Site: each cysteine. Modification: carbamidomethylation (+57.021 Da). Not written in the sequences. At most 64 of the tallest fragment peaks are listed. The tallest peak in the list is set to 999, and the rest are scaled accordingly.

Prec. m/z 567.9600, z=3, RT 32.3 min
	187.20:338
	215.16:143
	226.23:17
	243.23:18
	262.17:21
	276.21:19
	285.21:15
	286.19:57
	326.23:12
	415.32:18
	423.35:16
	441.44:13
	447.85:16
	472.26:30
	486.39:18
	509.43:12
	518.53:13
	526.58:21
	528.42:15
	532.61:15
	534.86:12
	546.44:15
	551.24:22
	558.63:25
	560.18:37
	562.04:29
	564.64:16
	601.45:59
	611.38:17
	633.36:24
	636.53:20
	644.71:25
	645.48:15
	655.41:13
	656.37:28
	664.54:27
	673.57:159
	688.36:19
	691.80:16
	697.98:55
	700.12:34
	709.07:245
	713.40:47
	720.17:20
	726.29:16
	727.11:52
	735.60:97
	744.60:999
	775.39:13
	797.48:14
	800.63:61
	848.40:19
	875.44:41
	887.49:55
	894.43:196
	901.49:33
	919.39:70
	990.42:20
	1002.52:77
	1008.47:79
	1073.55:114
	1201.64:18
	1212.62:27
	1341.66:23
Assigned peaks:
y4 472.26
y6 +SP 656.37
y7 +G 713.40
y9 +SS 887.49
y10 +D 1002.52
y11 +A 1073.55
y12 +K 1201.64
y13^2 +S 644.71
y14^2 +G 673.57
y15^2 +A 709.07
y16^2 +A 744.60
b2 +TL 215.16
b3 +A 286.19
y5-H2O 551.24
y16-H2O^2 735.60
b14-H2O 1212.62
a2 187.20
p-H2O^3 562.04
Possible sequences:
  TLAAGSKADSSGSPPVEK: 0.99
PTMs: none | Chemical formula: C71H120N20O28 | Precursor error: +0.0 ppm | Share of listed intensity explained: 65% | Bonds covered: 11 of 17 | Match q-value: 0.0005 | Protein's organism: Pogona vitticeps | Residues the ladder does not order: T1-L2, S13-P14, P15-K18

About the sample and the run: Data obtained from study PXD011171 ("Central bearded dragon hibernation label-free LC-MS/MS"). Sampled organism(s): Pogona vitticeps. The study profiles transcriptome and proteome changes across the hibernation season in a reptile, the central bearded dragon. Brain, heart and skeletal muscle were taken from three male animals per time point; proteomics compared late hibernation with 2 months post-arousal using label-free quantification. The proteins were cleaved with trypsin. Note that the instrument was Orbitrap Fusion Lumos. Low-resolution MS/MS; allow 0.5 m/z on fragment masses.